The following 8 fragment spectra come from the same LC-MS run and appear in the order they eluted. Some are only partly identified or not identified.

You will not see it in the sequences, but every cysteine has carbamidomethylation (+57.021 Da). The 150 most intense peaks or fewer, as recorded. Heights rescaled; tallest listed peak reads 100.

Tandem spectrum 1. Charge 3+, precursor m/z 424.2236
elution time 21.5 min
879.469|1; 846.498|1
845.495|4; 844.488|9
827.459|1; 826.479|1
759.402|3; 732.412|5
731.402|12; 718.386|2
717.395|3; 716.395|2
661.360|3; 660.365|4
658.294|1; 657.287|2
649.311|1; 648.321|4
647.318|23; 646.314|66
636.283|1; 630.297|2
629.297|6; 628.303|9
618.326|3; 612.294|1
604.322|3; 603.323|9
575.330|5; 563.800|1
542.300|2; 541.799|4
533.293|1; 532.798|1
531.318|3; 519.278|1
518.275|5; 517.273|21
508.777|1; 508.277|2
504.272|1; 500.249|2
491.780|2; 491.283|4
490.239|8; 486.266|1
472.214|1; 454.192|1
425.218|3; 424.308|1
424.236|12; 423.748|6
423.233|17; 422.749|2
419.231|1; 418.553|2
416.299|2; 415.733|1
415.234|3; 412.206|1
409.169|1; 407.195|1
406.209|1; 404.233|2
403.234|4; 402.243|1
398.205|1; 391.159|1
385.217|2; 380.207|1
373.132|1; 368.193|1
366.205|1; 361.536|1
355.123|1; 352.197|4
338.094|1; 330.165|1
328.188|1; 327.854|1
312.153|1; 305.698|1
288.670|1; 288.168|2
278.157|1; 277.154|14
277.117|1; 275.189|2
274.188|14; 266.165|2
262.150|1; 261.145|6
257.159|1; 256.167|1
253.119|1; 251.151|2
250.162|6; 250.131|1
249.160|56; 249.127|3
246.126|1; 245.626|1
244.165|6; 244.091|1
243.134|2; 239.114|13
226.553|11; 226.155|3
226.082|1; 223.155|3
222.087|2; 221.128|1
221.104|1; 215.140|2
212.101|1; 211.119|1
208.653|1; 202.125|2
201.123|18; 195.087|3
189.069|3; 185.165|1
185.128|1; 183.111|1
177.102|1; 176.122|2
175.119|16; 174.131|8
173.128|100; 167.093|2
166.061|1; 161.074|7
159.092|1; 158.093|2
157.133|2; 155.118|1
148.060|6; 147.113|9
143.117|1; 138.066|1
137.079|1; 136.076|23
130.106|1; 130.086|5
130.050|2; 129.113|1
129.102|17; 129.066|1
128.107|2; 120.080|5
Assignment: GMTHIAEDRLK (0.90)
PTMs: none; Mass error: -0.8 ppm; Cleavages seen: 8 of 10; Taxon: Fervidobacterium pennivorans; Precursor neutral mass: 1269.649 Da
Fragment ions: 129.102 y1-H2O; 731.402 y6; 844.488 y7; 147.113 y1; 161.074 a2; 130.086 y1-NH3; 732.412 y6 M+1; 491.283 y8++; 845.495 y7 M+1; 541.799 y9++; 660.365 y5; 189.069 b2; 531.318 y4; 418.553 precursor-NH3+++; 266.165 y4++; 416.299 y3; 542.300 y9++ M+1; 208.653 y3++; 846.498 y7 M+2; 129.113 R immonium; 257.159 y4-H2O++; 533.293 y9-NH3++; 361.536 y9+++; 532.798 y9-H2O++; 327.854 y8+++; 827.459 y7-NH3; 826.479 y7-H2O; 409.169 b4-H2O; 366.205 y6++

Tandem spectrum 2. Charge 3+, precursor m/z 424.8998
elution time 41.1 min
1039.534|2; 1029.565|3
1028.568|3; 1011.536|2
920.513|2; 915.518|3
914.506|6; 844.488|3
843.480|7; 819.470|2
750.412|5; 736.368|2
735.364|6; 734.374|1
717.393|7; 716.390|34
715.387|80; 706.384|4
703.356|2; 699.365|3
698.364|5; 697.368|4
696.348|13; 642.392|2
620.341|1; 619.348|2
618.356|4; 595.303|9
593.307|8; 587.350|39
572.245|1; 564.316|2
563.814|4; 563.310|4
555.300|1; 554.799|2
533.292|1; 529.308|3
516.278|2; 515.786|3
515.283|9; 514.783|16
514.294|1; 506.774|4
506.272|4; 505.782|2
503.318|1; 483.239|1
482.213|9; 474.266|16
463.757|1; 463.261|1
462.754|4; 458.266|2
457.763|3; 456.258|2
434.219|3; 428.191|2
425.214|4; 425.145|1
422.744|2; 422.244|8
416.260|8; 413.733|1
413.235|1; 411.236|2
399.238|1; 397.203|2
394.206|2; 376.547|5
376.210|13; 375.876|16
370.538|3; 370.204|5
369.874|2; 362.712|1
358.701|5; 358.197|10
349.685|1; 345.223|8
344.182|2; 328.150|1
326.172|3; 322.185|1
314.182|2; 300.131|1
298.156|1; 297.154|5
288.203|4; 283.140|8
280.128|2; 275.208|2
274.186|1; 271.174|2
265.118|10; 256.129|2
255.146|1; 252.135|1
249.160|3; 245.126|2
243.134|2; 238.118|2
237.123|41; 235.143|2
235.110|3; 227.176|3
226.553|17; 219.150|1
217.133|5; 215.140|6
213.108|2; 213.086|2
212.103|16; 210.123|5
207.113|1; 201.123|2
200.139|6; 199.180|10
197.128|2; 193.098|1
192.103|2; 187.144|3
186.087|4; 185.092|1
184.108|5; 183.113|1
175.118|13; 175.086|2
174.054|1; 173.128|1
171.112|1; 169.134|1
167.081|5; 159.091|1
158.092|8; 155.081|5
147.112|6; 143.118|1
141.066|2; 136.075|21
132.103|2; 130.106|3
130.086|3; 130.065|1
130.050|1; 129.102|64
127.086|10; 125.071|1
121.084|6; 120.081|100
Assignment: FPNAKPW[Oxidation]QIR (0.70); another sequence or form (0.30)
Precursor neutral mass: 1271.678 Da
Fragment ions: 120.081 F immonium; 715.387 y5; 716.390 y5 M+1; 514.783 y8++; 375.876 y9+++; 175.118 y1; 376.210 y9+++ M+1; 358.197 y5++; 515.283 y8++ M+1; 422.244 y6++; 158.092 y1-NH3; 416.260 y3; 283.140 int(PNA); 843.480 y6; 717.393 y5 M+2; 121.084 F immonium M+1; 376.547 y9+++ M+2; 217.133 a2; 358.701 y5++ M+1; 698.364 y5-NH3; 563.310 y9++; 563.814 y9++ M+1; 506.774 y8-NH3++ M+1; 288.203 y2; 506.272 y8-NH3++; 515.786 y8++ M+2; 1028.568 y8; 457.763 y7++; 844.488 y6 M+1; 1029.565 y8 M+1; 699.365 y5-NH3 M+1; 564.316 y9++ M+2; 422.744 y6++ M+1; 458.266 y7++ M+1; 314.182 int(NAK); 1011.536 y8-NH3; 245.126 b2; 271.174 y2-NH3; 411.236 int(PNAK); 554.799 y9-NH3++; 428.191 int(PW[Oxidation]Q); 349.685 y5-NH3++; 399.238 y3-NH3; 555.300 y9-NH3++ M+1; 159.091 W immonium

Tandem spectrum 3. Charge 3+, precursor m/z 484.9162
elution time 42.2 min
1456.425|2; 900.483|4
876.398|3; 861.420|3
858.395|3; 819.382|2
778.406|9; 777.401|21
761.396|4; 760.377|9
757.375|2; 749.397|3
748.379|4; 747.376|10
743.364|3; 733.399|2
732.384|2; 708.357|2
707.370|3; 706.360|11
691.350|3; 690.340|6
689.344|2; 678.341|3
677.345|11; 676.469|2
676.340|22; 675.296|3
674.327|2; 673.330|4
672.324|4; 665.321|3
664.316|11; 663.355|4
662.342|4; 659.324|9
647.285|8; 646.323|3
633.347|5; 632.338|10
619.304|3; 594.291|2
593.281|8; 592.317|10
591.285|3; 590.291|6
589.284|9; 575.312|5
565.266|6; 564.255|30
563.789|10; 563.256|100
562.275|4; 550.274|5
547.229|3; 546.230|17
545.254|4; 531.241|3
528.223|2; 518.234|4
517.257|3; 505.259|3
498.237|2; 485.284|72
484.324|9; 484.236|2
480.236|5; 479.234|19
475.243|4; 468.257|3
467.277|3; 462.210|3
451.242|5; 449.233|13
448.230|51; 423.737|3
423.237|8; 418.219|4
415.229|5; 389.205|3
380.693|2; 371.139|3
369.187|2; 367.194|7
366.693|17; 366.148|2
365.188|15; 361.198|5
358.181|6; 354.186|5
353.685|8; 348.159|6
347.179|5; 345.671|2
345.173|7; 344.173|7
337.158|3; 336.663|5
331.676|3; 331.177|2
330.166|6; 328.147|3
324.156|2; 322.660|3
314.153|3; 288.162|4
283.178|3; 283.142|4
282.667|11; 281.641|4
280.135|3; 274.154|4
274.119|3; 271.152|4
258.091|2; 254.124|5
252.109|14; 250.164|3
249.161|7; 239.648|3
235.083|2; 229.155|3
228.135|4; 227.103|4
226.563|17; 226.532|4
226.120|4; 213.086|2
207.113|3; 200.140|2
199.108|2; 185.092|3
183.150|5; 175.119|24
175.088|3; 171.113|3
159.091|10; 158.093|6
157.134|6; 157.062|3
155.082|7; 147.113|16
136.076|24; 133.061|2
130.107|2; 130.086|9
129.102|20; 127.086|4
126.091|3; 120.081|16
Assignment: INHNINALN[Deamidated]SWR (0.99)
PTMs: deamidation on N9; Mass error: -0.1 ppm; Cleavages seen: 10 of 11; Taxon: Fervidobacterium pennivorans; Precursor neutral mass: 1451.727 Da
Fragment ions: 563.256 y4; 448.230 y3; 564.255 y4 M+1; 175.119 y1; 676.340 y5; 777.401 b7; 479.234 b4; 546.230 y4-NH3; 365.188 b3; 252.109 int(NH); 449.233 y3 M+1; 677.345 y5 M+1; 706.360 b6; 747.376 y6; 159.091 W immonium; 592.317 b5; 760.377 b7-NH3; 778.406 b7 M+1; 353.685 b6++; 344.173 y2-NH3; 158.093 y1-NH3; 480.236 b4 M+1; 347.179 b3-H2O; 451.242 a4; 361.198 y2; 354.186 b6++ M+1; 748.379 y6 M+1; 228.135 b2; 462.210 b4-NH3; 861.420 y7; 707.370 b6 M+1; 547.229 y4-NH3 M+1; 389.205 b7++; 274.119 int(SW); 689.344 b6-NH3; 200.140 a2; 380.693 b7-NH3++

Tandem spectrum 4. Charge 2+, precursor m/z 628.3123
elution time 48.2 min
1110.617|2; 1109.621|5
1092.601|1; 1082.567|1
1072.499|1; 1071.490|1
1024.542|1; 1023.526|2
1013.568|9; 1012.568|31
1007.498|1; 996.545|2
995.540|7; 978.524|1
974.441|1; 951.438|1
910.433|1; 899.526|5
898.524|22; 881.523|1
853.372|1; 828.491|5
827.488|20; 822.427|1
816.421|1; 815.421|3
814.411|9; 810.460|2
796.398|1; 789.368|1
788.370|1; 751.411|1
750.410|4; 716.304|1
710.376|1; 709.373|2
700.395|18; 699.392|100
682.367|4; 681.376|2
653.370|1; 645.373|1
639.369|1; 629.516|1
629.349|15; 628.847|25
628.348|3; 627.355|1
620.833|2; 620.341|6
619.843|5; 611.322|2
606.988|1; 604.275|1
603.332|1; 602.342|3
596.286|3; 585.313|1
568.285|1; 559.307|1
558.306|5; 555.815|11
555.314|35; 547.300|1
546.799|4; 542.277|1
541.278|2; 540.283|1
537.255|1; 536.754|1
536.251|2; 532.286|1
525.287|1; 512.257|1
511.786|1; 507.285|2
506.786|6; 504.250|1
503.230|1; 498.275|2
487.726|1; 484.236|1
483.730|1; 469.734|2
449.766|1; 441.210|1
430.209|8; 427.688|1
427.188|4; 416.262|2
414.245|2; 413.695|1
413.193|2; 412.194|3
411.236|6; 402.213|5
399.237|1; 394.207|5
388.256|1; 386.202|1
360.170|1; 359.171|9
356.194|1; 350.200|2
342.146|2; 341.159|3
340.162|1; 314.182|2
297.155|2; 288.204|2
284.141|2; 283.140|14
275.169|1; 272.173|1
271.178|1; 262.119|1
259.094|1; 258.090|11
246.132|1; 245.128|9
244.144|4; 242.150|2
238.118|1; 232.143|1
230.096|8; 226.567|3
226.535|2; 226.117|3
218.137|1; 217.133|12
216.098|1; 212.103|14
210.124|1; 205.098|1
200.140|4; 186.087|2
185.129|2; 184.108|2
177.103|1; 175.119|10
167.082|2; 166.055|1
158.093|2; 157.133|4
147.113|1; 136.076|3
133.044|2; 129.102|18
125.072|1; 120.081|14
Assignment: LAPCPLTM[Oxidation]HIS (0.50); another sequence or form (0.50)
Precursor neutral mass: 1254.610 Da
Fragment ions: 814.411 y7; 157.133 a2; 750.410 y7-CH4SO; 815.421 y7 M+1; 536.251 y9++; 185.129 b2; 133.044 C(cam) immonium; 536.754 y9++ M+1; 604.275 y5; 1007.498 y9-CH4SO; 1071.490 y9; 974.441 y8; 751.411 y7-CH4SO M+1; 504.250 y9-CH4SO++; 356.194 y3; 816.421 y7 M+2; 796.398 y7-H2O; 537.255 y9++ M+2; 503.230 y4; 487.726 y8++; 1072.499 y9 M+1

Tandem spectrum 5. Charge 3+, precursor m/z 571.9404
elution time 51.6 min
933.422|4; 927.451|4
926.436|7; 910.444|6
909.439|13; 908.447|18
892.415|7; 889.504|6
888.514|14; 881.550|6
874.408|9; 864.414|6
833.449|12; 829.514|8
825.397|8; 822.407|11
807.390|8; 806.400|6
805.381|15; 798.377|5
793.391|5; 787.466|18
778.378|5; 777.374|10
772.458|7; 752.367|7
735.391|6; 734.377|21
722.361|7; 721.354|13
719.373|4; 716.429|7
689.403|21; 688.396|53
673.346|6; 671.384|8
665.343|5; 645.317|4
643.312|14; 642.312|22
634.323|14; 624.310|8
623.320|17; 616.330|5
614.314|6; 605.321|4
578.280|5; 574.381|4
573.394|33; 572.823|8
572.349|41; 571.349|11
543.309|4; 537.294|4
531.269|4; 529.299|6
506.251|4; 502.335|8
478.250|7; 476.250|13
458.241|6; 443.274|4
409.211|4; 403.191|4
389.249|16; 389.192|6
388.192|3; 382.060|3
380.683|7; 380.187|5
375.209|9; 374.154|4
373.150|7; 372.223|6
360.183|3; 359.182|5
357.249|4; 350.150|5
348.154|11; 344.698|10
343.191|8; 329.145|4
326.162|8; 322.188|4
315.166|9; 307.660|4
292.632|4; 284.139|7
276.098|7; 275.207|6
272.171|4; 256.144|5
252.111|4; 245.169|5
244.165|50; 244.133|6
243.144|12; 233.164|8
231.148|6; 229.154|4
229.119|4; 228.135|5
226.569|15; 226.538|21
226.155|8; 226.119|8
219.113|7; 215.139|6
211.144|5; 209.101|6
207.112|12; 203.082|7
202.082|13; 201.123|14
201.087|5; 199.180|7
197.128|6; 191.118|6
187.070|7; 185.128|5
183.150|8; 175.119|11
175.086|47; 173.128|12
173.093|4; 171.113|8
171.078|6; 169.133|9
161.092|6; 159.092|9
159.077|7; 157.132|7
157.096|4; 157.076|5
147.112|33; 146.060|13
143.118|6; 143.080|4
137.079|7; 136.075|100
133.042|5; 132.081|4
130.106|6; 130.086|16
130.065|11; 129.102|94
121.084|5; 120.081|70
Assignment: WRPW[Oxidation]YSTSGTTMPK (0.45); W[Oxidation]RPWYSTSGTTMPK (0.25); another sequence or form (0.30)
Precursor neutral mass: 1712.799 Da
Fragment ions (best match): 136.075 Y immonium; 129.102 y1-H2O; 244.165 y2; 147.112 y1; 642.312 b4; 130.086 y1-NH3; 805.381 b5; 634.323 y6; 643.312 b4 M+1; 476.250 y4; 909.439 y9; 721.354 y7; 822.407 y8; 159.092 W immonium; 874.408 b6-H2O; 375.209 y3; 226.155 y2-H2O; 326.162 b2-NH3; 624.310 b4-H2O; 343.191 b2; 892.415 b6; 137.079 Y immonium M+1; 722.361 y7 M+1; 130.106 y1-H2O M+1; 458.241 y4-H2O; 864.414 a6; 910.444 y9 M+1; 245.169 y2 M+1; 403.191 b5++

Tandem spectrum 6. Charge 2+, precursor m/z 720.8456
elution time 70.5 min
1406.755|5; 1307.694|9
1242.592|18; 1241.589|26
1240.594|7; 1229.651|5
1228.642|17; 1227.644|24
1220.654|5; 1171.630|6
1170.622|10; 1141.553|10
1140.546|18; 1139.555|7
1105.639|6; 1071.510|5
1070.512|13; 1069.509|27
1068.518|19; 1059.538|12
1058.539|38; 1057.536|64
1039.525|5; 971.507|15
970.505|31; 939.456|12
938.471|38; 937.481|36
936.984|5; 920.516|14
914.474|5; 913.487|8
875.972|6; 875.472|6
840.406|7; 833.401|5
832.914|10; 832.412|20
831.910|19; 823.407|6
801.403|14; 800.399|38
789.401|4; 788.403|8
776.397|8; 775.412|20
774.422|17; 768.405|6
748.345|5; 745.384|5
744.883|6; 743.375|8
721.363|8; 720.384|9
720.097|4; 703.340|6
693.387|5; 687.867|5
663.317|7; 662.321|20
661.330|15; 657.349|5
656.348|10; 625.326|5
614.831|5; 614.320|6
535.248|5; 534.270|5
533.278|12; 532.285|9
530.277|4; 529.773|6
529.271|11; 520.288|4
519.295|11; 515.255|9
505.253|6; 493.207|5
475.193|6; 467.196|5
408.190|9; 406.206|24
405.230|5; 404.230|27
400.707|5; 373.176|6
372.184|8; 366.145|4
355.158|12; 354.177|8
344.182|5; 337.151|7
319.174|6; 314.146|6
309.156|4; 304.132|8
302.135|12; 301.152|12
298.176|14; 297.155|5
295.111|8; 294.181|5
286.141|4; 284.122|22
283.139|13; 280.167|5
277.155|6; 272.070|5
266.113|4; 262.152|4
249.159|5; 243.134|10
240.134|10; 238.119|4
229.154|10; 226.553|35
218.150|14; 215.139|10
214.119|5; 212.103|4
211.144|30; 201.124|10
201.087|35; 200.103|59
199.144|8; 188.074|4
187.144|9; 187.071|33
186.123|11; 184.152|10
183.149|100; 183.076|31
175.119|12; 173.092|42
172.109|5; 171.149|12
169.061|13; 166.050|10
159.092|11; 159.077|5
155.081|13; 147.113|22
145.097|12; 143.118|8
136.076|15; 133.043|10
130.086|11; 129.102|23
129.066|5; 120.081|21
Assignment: AQTAMYIEQ[Deamidated]WAK (0.90)
PTMs: deamidation on Q9; Mass error: +0.8 ppm; Cleavages seen: 10 of 11; Taxon: Fervidobacterium pennivorans; Precursor neutral mass: 1439.677 Da
Fragment ions: 200.103 b2; 938.471 y7; 183.076 b2-NH3; 404.230 y3; 1069.509 y8; 1241.589 y10; 129.102 y1-H2O; 147.113 y1; 284.122 b3-NH3; 775.412 y6; 662.321 y5; 1140.546 y9; 1242.592 y10 M+1; 136.076 Y immonium; 218.150 y2; 283.139 b3-H2O; 1070.512 y8 M+1; 301.152 b3; 533.278 y4; 355.158 b4-NH3; 130.086 y1-NH3; 159.092 W immonium; 1141.553 y9 M+1; 201.124 y2-NH3; 304.132 int(TAM); 354.177 b4-H2O; 372.184 b4; 405.230 y3 M+1; 467.196 int(TAMY); 535.248 y8++; 172.109 a2; 1071.510 y8 M+2

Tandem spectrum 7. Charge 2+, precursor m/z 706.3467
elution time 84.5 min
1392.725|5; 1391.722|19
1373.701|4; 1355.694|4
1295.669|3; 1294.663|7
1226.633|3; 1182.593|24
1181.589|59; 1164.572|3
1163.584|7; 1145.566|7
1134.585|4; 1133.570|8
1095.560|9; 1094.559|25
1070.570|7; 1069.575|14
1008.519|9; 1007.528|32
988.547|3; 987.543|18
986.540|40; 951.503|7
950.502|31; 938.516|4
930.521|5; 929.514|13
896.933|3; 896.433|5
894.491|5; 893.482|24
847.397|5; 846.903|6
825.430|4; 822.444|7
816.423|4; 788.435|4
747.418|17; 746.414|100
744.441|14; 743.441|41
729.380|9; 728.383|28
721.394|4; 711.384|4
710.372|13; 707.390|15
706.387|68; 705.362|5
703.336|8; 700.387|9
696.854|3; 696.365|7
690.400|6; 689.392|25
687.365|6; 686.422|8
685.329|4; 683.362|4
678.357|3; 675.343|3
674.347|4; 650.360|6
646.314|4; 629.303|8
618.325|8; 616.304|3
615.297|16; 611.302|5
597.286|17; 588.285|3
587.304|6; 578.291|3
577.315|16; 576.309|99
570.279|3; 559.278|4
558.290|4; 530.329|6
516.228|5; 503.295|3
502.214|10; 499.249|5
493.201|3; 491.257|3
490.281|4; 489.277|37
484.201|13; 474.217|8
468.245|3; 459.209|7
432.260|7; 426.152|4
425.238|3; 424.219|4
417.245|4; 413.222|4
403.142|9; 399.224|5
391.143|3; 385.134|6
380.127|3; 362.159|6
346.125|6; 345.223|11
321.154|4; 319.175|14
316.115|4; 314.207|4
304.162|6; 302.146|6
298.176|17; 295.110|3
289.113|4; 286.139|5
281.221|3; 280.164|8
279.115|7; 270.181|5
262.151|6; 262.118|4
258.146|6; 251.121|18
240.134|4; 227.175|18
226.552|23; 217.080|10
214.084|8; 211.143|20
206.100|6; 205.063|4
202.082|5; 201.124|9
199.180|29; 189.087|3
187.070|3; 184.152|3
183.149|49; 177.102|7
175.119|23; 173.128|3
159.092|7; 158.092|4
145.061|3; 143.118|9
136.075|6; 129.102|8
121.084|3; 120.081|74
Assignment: MFM[Oxidation]GWGGVLIER (0.99)
PTMs: oxidation on M3; Mass error: +0.0 ppm; Cleavages seen: 9 of 11; Taxon: Fervidobacterium pennivorans; Precursor neutral mass: 1410.679 Da
Fragment ions: 120.081 F immonium; 743.441 y7; 986.540 y9; 175.119 y1; 987.543 y9 M+1; 251.121 a2; 744.441 y7 M+1; 1069.575 y10-CH4SO; 929.514 y8; 1133.570 y10; 686.422 y6; 279.115 b2; 1070.570 y10-CH4SO M+1; 159.092 W immonium; 530.329 y4; 304.162 y2; 930.521 y8 M+1; 426.152 b3; 558.290 y10-H2O++; 417.245 y3; 158.092 y1-NH3; 674.347 precursor-CH4SO++; 121.084 F immonium M+1; 988.547 y9 M+2

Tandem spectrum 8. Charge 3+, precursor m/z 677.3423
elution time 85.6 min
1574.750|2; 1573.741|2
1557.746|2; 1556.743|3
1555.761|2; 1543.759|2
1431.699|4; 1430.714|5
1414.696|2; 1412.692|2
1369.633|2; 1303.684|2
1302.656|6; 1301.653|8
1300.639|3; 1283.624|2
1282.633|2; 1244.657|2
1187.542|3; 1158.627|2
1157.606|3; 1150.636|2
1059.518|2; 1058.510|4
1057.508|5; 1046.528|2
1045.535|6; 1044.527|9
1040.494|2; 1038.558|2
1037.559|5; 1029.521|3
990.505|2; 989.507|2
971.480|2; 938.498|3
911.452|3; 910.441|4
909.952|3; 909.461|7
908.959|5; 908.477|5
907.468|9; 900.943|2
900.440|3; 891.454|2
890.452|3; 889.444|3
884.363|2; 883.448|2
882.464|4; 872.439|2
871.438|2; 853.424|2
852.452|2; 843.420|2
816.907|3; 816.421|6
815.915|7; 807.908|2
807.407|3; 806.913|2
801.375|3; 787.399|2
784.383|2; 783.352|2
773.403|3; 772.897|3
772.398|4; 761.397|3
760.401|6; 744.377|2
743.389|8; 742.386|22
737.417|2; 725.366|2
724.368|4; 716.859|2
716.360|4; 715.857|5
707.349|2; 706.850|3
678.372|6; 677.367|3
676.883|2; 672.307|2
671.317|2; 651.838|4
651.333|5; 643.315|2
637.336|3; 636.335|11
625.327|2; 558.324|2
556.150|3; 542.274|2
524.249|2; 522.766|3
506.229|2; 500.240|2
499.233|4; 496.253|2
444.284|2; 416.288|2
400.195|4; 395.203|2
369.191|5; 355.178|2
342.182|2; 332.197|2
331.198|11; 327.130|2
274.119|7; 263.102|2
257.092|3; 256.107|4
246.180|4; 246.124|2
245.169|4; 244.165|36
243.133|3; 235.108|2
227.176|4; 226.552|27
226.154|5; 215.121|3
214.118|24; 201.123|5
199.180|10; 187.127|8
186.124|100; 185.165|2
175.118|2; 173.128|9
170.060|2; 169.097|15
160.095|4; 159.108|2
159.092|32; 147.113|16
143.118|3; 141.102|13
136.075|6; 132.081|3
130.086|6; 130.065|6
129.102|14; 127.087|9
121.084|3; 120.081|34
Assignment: NVWSIEGSLHFW[Oxidation]NLSPK (0.90)
PTMs: oxidation on W12; Mass error: -0.3 ppm; Cleavages seen: 15 of 16; Taxon: Fervidobacterium pennivorans; Precursor neutral mass: 2029.005 Da
Fragment ions: 186.124 a2; 244.165 y2; 120.081 F immonium; 159.092 W immonium; 214.118 b2; 742.386 y6-H2O; 147.113 y1; 129.102 y1-H2O; 331.198 y3; 173.128 int(SI-CO); 907.468 y7; 1044.527 y8; 1301.653 y11; 743.389 y6-H2O M+1; 187.127 a2 M+1; 274.119 int(WS); 909.461 y15++ M+1; 815.915 y14++; 130.086 y1-NH3; 816.421 y14++ M+1; 1045.535 y8 M+1; 1302.656 y11 M+1; 760.401 y6; 201.123 int(SI); 651.333 y11++; 226.154 y2-H2O; 908.959 y15++; 1430.714 y12; 715.857 y12++; 908.477 y7 M+1; 716.360 y12++ M+1; 400.195 b3; 651.838 y11++ M+1; 256.107 int(WS-H2O); 245.169 y2 M+1; 772.398 y13++; 160.095 W immonium M+1; 121.084 F immonium M+1; 772.897 y13++ M+1; 1157.606 y9; 890.452 y7-NH3; 900.440 y15-NH3++; 215.121 b2 M+1; 522.766 y8++; 773.403 y13++ M+2; 243.133 int(IE); 706.850 y12-H2O++; 807.407 y14-NH3++; 707.349 y12-H2O++ M+1; 1244.657 y10; 246.124 int(WS-CO); 891.454 y7-NH3 M+1; 395.203 int(GSLH); 807.908 y14-NH3++ M+1; 806.913 y14-H2O++; 900.943 y15-NH3++ M+1; 1412.692 y12-H2O; 444.284 y4; 716.859 y12++ M+2; 558.324 y5

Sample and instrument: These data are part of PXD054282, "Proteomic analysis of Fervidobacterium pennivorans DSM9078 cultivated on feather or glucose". The analysed material came from Fervidobacterium pennivorans DSM 9078. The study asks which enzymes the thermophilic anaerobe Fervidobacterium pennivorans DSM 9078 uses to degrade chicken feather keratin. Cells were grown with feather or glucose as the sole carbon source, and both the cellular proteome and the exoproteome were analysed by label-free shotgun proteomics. Experimental condition: strain: DSM 9078; genome: CP003260. Digestion of the proteins employed trypsin. Instrument used: Orbitrap Exploris 480.